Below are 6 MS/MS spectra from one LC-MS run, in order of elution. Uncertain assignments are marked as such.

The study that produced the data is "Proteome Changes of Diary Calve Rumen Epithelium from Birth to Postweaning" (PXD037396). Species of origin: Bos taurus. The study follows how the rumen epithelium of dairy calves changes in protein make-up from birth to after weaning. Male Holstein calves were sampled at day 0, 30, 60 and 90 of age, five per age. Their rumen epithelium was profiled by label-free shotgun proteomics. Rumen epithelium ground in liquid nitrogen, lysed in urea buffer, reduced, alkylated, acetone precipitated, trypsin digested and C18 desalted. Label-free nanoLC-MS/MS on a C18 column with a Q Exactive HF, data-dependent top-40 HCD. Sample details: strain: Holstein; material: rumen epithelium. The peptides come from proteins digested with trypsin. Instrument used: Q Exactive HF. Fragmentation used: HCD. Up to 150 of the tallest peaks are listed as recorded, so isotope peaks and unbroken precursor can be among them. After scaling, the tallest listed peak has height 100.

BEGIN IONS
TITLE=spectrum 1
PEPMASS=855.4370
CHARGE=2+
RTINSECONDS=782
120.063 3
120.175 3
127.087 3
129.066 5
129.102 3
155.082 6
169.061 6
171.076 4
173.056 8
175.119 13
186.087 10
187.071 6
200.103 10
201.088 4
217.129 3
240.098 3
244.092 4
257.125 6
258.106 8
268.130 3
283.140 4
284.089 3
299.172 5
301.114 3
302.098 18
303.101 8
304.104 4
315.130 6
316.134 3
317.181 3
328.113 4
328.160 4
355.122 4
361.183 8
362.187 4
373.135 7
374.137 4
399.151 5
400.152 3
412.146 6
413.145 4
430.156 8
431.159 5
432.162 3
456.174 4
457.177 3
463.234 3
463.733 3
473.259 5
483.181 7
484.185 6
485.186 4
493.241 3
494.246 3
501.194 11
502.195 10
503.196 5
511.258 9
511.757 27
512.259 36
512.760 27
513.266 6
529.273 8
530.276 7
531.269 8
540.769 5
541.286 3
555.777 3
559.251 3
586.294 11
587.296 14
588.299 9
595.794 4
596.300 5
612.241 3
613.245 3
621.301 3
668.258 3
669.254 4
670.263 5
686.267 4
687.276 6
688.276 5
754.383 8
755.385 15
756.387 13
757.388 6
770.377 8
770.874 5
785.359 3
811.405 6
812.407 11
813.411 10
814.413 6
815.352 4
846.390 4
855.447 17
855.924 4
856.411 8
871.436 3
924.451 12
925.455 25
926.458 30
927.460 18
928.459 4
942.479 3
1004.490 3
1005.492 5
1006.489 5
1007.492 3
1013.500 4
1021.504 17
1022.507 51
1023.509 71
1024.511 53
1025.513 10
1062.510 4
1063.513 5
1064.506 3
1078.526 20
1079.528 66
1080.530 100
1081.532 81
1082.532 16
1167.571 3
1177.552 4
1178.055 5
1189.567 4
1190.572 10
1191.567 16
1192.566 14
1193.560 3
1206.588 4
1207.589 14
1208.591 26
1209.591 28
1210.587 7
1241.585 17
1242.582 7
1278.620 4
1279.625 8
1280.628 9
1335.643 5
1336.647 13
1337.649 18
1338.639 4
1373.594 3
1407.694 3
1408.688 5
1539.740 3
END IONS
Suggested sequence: DAGKAMLQGGPPGPAGER as its M+1 isotope, toss-up
Peak annotations:
- y1, 175.12
- y3, 361.18
- y5, 529.27
- y6, 586.29
- y11, 1022.51
- y11^2+, 511.76
- b2, 187.07
- b3, 244.09
- y5-H2O, 511.26
- y11-H2O, 1004.49
- b2-H2O, 169.06
- y3 isotope, 362.19
- y11^2+ isotope, 512.26
- y11^2+ 2nd isotope, 512.76
- y5 isotope, 530.28
- y6 isotope, 587.30
- y6 2nd isotope, 588.30
- y11-H2O isotope, 1005.49
- y11-H2O 2nd isotope, 1006.49
- y11-H2O 3rd isotope, 1007.49
- y11 isotope, 1023.51
- y11 2nd isotope, 1024.51
- y11 3rd isotope, 1025.51

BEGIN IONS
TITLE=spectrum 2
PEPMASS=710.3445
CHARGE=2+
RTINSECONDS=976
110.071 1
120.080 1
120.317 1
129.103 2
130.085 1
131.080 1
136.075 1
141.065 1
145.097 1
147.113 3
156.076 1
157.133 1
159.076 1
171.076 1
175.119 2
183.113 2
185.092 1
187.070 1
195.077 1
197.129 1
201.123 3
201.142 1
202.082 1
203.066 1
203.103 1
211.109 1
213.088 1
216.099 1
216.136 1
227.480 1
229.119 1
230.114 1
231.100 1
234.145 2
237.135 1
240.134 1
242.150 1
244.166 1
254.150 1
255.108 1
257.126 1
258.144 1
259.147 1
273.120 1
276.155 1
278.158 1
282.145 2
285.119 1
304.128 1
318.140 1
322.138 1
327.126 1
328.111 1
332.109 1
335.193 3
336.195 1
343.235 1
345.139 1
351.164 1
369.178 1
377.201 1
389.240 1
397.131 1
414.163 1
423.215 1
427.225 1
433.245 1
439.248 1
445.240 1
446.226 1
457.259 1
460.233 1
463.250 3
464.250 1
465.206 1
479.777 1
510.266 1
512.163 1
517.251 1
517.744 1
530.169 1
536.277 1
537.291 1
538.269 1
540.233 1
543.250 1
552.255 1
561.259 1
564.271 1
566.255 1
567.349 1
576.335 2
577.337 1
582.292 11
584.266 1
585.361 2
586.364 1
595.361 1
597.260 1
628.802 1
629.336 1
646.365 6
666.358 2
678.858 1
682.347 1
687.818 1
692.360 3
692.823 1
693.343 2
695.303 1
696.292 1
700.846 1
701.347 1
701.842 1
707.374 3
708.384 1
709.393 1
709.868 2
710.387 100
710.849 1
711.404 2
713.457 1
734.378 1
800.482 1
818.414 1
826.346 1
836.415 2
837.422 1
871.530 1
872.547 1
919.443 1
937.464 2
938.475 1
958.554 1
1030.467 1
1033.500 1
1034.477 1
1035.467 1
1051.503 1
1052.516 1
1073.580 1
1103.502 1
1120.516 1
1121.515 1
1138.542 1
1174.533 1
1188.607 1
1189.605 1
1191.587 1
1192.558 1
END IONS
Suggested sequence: EVAS[Dehydrated]NTEMIQTSK, toss-up; alternatively E[Dehydrated]VASNTEMIQTSK, long shot
The doubt is over which residue is modified.
Peak annotations for the first candidate:
- y1, 147.11
- y2, 234.15
- y3, 335.19
- y4, 463.25
- y5, 576.34
- y6, 707.37
- y7, 836.42
- y8, 937.46
- y9, 1051.50
- y10, 1120.52
- b2, 229.12
- b4, 369.18
- b6, 584.27
- y1-H2O, 129.10
- y1-NH3, 130.09
- y2-H2O, 216.14
- y4-H2O, 445.24
- y4-NH3, 446.23
- y7-H2O, 818.41
- y8-H2O, 919.44
- y8-H2O^2+, 460.23
- y9-H2O, 1033.50
- y9-NH3, 1034.48
- y9-H2O^2+, 517.25
- y9-NH3^2+, 517.74
- y10-NH3, 1103.50
- y10-NH3^2+, 552.26
- y11-NH3, 1174.53
- b2-H2O, 211.11
- b3-H2O, 282.15
- b4-H2O, 351.16
- b5-H2O, 465.21
- b6-H2O, 566.26
- b7-H2O, 695.30
- b7-NH3, 696.29
- b8-H2O, 826.35
- a2, 201.12
- int(VAS[Dehydrated]), 240.13
- int(AS[Dehydrated]N), 255.11
- int(S[Dehydrated]NT), 285.12
- int(NTE), 345.14
- int(S[Dehydrated]NTE), 414.16
- y3 isotope, 336.20
- y4 isotope, 464.25
- y5 isotope, 577.34
- y6 isotope, 708.38
- y7 isotope, 837.42
- y8 isotope, 938.48

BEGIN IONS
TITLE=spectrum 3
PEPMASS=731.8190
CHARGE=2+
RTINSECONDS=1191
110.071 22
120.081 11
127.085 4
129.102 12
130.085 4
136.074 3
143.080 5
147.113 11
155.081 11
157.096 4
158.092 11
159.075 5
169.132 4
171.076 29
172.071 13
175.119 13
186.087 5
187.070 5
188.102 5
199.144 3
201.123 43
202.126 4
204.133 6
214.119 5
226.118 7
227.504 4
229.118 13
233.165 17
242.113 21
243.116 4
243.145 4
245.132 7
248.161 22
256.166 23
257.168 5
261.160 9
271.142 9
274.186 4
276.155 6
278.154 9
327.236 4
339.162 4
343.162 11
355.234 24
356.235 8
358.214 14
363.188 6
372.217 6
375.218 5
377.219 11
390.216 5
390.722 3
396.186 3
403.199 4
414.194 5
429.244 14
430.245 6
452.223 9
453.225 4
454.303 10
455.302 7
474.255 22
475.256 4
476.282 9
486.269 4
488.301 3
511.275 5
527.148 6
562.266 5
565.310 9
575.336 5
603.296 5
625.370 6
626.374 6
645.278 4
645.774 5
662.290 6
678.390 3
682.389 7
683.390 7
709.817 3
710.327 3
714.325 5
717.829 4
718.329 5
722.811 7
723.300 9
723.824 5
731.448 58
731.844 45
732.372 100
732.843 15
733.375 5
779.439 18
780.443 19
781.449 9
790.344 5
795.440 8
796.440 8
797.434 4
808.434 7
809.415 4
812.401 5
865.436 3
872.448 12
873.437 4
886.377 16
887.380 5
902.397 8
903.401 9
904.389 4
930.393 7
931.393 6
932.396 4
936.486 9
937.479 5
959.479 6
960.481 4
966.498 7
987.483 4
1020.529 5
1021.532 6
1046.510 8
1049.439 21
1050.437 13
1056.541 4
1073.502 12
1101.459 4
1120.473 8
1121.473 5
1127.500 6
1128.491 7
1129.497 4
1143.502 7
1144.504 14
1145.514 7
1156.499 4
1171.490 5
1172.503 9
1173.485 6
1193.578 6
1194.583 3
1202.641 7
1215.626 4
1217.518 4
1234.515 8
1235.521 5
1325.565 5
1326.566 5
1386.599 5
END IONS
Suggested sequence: DINAYN[Ammonia-loss]GEEPTEK, likely
Peak annotations:
- y1, 147.11
- y2, 276.16
- y4, 474.26
- y5, 603.30
- y8, 886.38
- y9, 1049.44
- y10, 1120.47
- y11, 1234.52
- b2, 229.12
- b3, 343.16
- b4, 414.19
- y1-H2O, 129.10
- y1-NH3, 130.09
- y6-H2O, 714.33
- b4-H2O, 396.19
- a2, 201.12
- p-H2O^2+, 722.81
- p-NH3^2+, 723.30
- imm Y, 136.07
- a2 isotope, 202.13
- y4 isotope, 475.26
- y8 isotope, 887.38
- y9 isotope, 1050.44
- y10 isotope, 1121.47
- y11 isotope, 1235.52

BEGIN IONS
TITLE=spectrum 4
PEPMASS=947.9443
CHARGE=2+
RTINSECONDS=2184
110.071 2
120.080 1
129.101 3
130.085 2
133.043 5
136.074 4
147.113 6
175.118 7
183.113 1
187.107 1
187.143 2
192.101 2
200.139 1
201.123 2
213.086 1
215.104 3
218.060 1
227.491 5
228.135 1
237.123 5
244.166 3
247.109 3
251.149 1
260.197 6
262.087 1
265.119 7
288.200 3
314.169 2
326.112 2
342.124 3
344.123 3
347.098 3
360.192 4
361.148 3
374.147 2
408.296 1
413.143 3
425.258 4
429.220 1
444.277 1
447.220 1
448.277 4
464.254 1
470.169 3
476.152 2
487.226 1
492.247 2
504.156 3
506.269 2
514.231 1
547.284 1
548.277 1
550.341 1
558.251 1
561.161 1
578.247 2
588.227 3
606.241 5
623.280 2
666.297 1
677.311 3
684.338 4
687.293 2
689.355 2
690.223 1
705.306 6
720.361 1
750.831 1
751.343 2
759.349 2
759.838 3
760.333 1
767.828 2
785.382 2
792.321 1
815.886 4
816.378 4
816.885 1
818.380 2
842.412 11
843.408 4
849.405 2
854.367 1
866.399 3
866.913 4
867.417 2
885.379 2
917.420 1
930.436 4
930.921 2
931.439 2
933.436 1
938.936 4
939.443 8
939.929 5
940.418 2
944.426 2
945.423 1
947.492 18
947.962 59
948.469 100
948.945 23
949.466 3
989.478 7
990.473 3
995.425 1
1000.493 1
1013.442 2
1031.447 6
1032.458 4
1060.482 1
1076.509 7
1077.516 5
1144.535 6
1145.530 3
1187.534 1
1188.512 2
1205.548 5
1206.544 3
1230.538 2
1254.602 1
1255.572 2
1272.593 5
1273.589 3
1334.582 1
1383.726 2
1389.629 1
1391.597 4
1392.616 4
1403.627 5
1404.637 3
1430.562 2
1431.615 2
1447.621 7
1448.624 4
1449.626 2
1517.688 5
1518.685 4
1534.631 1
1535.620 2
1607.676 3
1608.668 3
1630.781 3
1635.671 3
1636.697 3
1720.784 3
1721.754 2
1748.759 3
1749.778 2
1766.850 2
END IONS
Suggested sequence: YTLNMQISSQGSDSTLK with a sodium ion in place of a proton (+21.982 Da); the site is not settled, very likely
Peak annotations:
- y1, 147.11
- y2, 260.20
- y4, 448.28
- y9, 944.43
- y10, 1031.45
- y11, 1144.54
- y12, 1272.59
- y13, 1403.63
- y14, 1517.69
- y14^2+, 759.35
- y15, 1630.78
- y15^2+, 815.89
- y16^2+, 866.40
- b2, 265.12
- b4, 492.25
- b5, 623.28
- b6, 751.34
- b13, 1447.62
- b14, 1534.63
- b15, 1635.67
- b16, 1748.76
- y1-H2O, 129.10
- y1-NH3, 130.09
- y10-H2O, 1013.44
- y12-H2O, 1254.60
- y12-NH3, 1255.57
- y14-NH3^2+, 750.83
- b2-H2O, 247.11
- b3-H2O, 360.19
- b8-H2O, 933.44
- b11-H2O, 1205.55
- b13-NH3, 1430.56
- a2, 237.12
- a16, 1720.78
- p-H2O^2+, 938.94
- p-NH3^2+, 939.44
- int(NMQ), 374.15
- imm Y, 136.07
- y9 isotope, 945.42
- y10 isotope, 1032.46
- y11 isotope, 1145.53
- b11-H2O isotope, 1206.54
- y12 isotope, 1273.59
- y13 isotope, 1404.64
- b13 isotope, 1448.62
- b13 2nd isotope, 1449.63
- y14 isotope, 1518.69

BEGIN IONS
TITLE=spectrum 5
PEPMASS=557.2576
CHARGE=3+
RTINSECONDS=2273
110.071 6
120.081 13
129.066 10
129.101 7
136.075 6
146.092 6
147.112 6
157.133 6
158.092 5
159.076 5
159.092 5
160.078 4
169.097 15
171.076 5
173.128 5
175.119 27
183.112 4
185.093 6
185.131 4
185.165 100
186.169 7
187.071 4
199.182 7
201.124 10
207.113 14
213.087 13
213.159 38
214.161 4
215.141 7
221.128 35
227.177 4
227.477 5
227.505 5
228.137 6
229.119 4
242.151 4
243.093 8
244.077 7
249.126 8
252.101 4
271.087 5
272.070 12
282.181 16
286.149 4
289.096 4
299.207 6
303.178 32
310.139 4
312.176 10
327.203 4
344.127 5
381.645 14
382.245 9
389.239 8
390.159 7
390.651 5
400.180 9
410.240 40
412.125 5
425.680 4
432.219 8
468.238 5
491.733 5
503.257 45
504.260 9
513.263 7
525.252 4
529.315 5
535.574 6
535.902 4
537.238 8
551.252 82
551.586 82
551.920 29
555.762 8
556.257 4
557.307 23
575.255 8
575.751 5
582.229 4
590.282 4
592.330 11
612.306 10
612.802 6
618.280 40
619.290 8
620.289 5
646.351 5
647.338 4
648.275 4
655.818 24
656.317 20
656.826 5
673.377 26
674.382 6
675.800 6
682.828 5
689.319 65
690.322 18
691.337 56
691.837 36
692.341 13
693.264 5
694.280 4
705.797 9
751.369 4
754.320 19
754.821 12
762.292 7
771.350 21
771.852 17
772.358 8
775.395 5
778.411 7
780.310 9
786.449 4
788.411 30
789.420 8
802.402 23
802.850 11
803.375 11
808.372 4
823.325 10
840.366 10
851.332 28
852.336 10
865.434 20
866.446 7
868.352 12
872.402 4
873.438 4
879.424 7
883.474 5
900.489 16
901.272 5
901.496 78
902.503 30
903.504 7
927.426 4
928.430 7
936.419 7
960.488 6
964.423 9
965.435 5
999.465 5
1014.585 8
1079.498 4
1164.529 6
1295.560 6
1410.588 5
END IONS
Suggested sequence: not identified

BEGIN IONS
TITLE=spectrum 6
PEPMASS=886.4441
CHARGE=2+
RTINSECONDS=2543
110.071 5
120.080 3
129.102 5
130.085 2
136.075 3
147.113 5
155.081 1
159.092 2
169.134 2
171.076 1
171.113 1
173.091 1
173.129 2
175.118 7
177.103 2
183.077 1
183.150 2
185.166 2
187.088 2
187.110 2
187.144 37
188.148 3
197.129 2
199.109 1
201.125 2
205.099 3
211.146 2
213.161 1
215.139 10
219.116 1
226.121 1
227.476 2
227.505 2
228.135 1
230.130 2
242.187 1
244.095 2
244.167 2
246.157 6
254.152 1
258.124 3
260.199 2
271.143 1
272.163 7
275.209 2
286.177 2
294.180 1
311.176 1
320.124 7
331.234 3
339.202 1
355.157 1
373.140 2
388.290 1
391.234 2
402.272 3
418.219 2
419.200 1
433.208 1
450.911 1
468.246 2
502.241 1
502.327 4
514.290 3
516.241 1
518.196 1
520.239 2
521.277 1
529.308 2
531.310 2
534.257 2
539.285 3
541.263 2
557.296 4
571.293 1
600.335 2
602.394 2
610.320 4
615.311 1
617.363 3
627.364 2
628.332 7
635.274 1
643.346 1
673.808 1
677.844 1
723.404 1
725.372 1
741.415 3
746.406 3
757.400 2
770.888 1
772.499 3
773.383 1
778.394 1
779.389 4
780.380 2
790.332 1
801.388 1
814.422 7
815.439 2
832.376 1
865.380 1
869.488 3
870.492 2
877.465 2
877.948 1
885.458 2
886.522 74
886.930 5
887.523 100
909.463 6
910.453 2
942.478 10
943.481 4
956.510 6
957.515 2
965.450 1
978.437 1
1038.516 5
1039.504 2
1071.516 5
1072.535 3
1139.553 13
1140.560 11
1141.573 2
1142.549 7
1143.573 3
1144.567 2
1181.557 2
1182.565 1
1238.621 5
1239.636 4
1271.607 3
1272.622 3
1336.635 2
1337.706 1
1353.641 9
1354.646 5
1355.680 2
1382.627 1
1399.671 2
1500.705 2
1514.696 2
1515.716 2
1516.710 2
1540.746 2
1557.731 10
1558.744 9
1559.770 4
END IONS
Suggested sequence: TIGFDVTEYEDNLKK, likely
Peak annotations:
- y1, 147.11
- y2, 275.21
- y3, 388.29
- y4, 502.33
- y5, 617.36
- y6, 746.41
- y7, 909.46
- y8, 1038.52
- y9, 1139.55
- y10, 1238.62
- y11, 1353.64
- y12, 1500.71
- y13, 1557.73
- y13^2+, 779.39
- b2, 215.14
- b3, 272.16
- b5, 534.26
- y1-H2O, 129.10
- y1-NH3, 130.09
- y5-NH3, 600.34
- y11-NH3, 1336.64
- y13-NH3, 1540.75
- b2-H2O, 197.13
- b3-H2O, 254.15
- b5-H2O, 516.24
- b6-H2O, 615.31
- a2, 187.14
- a3, 244.17
- int(IG), 171.11
- int(VT-CO), 173.13
- int(GF-CO), 177.10
- int(VT), 201.13
- int(GF), 205.10
- int(NL), 228.14
- int(LK), 242.19
- int(GFD), 320.12
- int(IGFD), 433.21
- imm F, 120.08
- imm Y, 136.08
- a2 isotope, 188.15
- y9 isotope, 1140.56
- y9 2nd isotope, 1141.57
- y11 isotope, 1354.65
- y13 isotope, 1558.74